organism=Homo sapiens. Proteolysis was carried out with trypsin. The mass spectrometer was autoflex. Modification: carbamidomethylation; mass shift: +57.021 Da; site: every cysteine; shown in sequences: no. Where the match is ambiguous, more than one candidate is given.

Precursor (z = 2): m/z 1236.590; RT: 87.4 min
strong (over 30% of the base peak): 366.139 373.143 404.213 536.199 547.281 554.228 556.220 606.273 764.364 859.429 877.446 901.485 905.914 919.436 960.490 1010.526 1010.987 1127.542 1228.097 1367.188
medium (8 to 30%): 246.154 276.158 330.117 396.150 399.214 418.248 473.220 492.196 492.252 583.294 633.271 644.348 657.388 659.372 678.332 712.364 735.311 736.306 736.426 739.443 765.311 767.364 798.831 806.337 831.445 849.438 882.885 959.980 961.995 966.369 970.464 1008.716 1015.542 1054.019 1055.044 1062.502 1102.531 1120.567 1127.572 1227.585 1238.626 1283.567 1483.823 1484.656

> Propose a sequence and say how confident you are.
1) W[Dioxidation]FSTPLLLEASEFLAEDSQEK: 0.90

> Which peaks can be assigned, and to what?
y2 (276.158), y3 (404.213), y5 (606.273), y6 (735.311), y7 (806.337), y8 (919.436), y17 2+ (959.980), y18 2+ (1010.526), y19 2+ (1054.019), y20 2+ (1127.572), b2 (366.139), b4 (554.228), b6 (764.364), b7 (877.446), b5-H2O (633.271), b7-H2O (859.429), p-H2O 2+ (1227.585), p-NH3 2+ (1228.097)

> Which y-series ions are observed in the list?
y2, y3, y5, y6, y7, y8, y17, y18, y19 and y20.

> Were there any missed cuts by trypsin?
Missed cleavages: none.